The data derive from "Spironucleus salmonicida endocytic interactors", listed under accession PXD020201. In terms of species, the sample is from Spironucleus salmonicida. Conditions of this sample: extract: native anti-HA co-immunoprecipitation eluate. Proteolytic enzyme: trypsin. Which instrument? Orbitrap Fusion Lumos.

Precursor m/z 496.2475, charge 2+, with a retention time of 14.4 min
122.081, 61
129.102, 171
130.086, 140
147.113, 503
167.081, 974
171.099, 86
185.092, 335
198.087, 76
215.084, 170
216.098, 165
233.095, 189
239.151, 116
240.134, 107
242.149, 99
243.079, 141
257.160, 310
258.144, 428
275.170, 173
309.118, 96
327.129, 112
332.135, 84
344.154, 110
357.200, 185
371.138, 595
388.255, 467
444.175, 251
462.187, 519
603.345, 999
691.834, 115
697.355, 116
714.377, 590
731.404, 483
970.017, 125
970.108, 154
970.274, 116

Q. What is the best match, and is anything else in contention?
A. EMQSQLQK (near certain)

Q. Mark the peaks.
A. 603.35 [y5], 371.14 [b3-H2O], 714.38 [y6-NH3], 147.11 [y1], 731.40 [y6], 388.26 [y3], 258.14 [y2-NH3], 257.16 [y2-H2O], 233.10 [a2], 357.20 [y6-H2O++], 275.17 [y2], 129.10 [y1-H2O], 216.10 [int. QS], 243.08 [b2-H2O], 130.09 [y1-NH3], 344.15 [int. QSQ], 242.15 [int. QL], 198.09 [int. QS-H2O]